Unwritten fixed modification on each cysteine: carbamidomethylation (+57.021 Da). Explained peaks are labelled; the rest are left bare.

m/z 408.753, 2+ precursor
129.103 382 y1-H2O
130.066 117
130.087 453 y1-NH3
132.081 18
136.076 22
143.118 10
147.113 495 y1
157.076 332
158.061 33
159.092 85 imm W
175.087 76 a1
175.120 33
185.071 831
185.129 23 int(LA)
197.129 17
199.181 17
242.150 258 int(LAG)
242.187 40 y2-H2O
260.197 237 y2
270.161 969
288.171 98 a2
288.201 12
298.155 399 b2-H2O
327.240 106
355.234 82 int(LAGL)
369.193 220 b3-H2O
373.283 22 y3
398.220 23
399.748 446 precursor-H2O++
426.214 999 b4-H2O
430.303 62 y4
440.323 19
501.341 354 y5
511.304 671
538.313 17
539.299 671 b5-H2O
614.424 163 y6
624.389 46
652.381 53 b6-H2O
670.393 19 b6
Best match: W[+15.9949]LAGLLK
How sure: 90%
Also possible: none
PTMs: oxidation on W1 | Formula: C40H65N9O9 | Calculated monoisotopic mass: 815.4905 Da | Explained intensity: 63% | Bond coverage: 6 of 6 | Precursor neutral mass: 815.491 Da

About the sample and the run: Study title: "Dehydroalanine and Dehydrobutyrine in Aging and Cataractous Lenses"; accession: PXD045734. Sample organism: Homo sapiens. Experimental condition: material: lens fiber cells; extract: urea-insoluble fraction. Proteolysis: trypsin. The mass spectrometer used was Q Exactive, with HCD as the fragmentation method.